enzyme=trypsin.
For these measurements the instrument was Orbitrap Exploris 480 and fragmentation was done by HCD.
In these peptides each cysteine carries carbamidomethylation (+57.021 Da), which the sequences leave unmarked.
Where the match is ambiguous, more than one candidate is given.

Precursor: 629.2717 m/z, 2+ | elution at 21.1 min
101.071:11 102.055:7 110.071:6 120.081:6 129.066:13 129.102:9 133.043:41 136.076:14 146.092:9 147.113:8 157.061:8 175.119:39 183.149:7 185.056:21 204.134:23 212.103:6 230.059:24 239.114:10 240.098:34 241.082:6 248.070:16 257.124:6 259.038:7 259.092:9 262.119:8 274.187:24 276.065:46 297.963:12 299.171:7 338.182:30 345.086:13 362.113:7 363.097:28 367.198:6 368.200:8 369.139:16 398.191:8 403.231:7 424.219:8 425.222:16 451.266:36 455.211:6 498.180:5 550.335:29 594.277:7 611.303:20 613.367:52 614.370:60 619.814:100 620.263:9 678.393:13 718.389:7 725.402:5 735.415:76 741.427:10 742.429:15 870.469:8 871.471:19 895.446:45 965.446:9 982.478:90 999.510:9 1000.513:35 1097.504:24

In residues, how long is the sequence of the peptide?
Residues: 10.

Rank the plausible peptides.
CDSCGQVLYR
Match probability: 0.99
Also possible: nothing close

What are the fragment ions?
101.071 (imm Q), 133.043 (a1+), 136.076 (imm Y), 175.119 (y1+), 248.070 (a2+), 276.065 (b2+), 338.182 (y2+), 345.086 (b3-H2O+), 363.097 (b3+), 451.266 (y3+), 550.335 (y4+), 620.263 (precursor-H2O++), 678.393 (y5+), 718.389 (y6-NH3+), 735.415 (y6+), 895.446 (y7+), 965.446 (y8-NH3+), 982.478 (y8+), 1097.504 (y9+)

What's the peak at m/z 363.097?
The m/z 363.097 peak is b3+, meaning the first 3 residues (CDS), charge 1+.

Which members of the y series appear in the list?
y1, y2, y3, y4, y5, y6, y7, y8 and y9.